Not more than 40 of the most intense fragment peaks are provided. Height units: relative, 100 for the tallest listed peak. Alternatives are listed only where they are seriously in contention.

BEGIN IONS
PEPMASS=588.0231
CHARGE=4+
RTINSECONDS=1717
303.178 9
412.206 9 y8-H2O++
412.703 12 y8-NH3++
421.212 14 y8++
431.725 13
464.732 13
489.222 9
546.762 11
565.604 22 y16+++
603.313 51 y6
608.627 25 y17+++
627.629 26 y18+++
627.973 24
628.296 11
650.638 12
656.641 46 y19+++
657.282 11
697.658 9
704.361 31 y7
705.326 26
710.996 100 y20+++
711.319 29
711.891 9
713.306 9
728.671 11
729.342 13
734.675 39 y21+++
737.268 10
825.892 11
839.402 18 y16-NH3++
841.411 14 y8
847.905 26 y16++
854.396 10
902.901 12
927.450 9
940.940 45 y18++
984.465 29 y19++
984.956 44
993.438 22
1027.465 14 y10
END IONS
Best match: FAYSGEPDREGIGEHTGVQGDK (prob. 90%)
Formula: C100H149N29O37 | Calculated mass: 2348.0669 Da | Error: -1.5 ppm | Share of listed intensity explained: 61% | Backbone bonds with an ion: 10 of 21 | Protein's organism: Candidatus Lokiarchaeum | Residues the ladder does not order: P7-I12, G13-E14, G17-K22

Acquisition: Sampled organism(s): Candidatus Lokiarchaeum ossiferum. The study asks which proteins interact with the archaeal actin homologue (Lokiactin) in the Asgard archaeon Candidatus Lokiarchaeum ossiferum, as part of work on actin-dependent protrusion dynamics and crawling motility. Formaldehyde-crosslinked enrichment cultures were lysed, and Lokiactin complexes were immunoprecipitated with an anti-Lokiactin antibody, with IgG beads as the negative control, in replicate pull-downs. Experimental condition: material: formaldehyde-crosslinked cell lysate; treatment: anti-Lokiactin antibody pull-down; extract: immunoprecipitation, on-bead digest. Peptides were produced with trypsin as the protease. Data were collected on timsTOF HT.